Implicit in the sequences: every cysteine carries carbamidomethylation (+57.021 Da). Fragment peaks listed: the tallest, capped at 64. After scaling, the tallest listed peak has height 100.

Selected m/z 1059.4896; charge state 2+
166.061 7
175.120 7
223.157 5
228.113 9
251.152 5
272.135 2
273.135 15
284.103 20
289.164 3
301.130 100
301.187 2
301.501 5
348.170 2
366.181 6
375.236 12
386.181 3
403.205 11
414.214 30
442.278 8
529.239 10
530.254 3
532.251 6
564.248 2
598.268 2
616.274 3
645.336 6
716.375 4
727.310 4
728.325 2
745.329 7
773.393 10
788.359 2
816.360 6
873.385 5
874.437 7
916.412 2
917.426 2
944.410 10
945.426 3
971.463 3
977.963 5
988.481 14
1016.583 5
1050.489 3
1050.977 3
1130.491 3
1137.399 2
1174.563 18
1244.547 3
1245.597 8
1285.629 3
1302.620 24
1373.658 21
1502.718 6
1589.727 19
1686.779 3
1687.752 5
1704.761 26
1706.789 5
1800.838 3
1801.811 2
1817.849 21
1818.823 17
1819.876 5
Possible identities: {"YHIDSEAGAWNTGAIENNR": "50%", "YHIDSEAGAWNTGALENNR": "50%"}
The I/L forms fit the peaks equally well.
Precursor neutral mass: 2116.965 Da
Assignments for the first candidate: y1 = 175.120; internal HI-CO = 223.157; internal HI = 251.152; y2-NH3 = 272.135; a2 = 273.135; y2 = 289.164; b2 = 301.130; internal HID = 366.181; y3-NH3 = 386.181; y3 = 403.205; b3 = 414.214; b4 = 529.239; y4 = 532.251; b5-H2O = 598.268; b5 = 616.274; y5 = 645.336; y6 = 716.375; b6-H2O = 727.310; b14-H2O 2+ = 728.325; b6 = 745.329; y7 = 773.393; a7 = 788.359; b7 = 816.360; b8 = 873.385; y8 = 874.437; a9 = 916.412; b9 = 944.410; y9-NH3 = 971.463; y18 2+ = 977.963; y9 = 988.481; precursor-H2O 2+ = 1050.489; precursor-NH3 2+ = 1050.977; b10 = 1130.491; y10 = 1174.563; b11 = 1244.547; y11 = 1245.597; y12 = 1302.620; y13 = 1373.658; y14 = 1502.718; y15 = 1589.727; y16-H2O = 1686.779; y16-NH3 = 1687.752; y16 = 1704.761; y17-NH3 = 1800.838; y17 = 1817.849

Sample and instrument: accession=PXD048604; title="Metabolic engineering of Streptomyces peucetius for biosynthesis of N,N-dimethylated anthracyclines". Organism of origin: Streptomyces peucetius subsp. caesius. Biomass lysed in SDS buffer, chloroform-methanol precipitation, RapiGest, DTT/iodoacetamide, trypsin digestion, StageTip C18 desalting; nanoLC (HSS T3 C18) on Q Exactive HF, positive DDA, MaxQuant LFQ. The proteins had been digested by trypsin. Acquired on Q Exactive HF with HCD.